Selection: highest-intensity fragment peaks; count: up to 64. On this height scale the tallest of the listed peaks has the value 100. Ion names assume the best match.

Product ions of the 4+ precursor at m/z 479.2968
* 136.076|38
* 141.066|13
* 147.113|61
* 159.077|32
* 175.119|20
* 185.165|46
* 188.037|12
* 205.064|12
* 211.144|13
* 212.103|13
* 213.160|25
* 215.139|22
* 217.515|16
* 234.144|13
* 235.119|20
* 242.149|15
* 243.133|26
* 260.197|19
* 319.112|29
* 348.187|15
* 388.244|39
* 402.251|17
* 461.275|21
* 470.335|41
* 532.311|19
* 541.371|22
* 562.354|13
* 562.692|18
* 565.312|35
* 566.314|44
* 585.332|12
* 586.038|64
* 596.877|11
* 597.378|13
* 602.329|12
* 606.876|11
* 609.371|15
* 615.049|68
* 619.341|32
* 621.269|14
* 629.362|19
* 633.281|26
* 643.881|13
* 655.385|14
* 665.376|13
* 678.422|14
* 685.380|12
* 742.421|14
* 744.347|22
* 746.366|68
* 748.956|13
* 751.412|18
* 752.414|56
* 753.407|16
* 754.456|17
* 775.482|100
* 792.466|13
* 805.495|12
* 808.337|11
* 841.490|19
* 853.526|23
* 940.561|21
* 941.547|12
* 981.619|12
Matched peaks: 147.113 y1 +K, 260.197 y2 +I, 470.335 y4 +PL, 541.371 y5 +A, 678.422 y6 +H, 775.482 y7 +P, 388.244 y7^2, 562.354 y15^3, 586.038 y16^3 +A, 615.049 y17^3 +S, 159.077 b2 +AS, 606.876 y11-NH3^2, 141.066 b2-H2O, 212.103 b3-H2O, 562.692 y15^3 iso1
Shortlist:
* ASATRVVQVVKPHAPLIK (prob. 0.99)
Precursor error: +0.3 ppm
Backbone bonds with an ion: 9 of 17
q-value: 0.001
Termini: one end was not made by the enzyme
Residues the ladder does not order: T4-K11, P15-L16

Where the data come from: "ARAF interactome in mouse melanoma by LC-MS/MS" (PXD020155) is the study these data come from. In terms of species, the sample is from Mus musculus. Recorded for this sample: strain: NRAS-mutated mouse melanoma cells; material: cultured melanoma cells; medium: HAM F-12 with 10% fetal bovine serum; extract: anti-ARAF immunoprecipitation, on-bead tryptic digest. Proteolytic enzyme: trypsin. Setup: Q Exactive HF-X, HCD.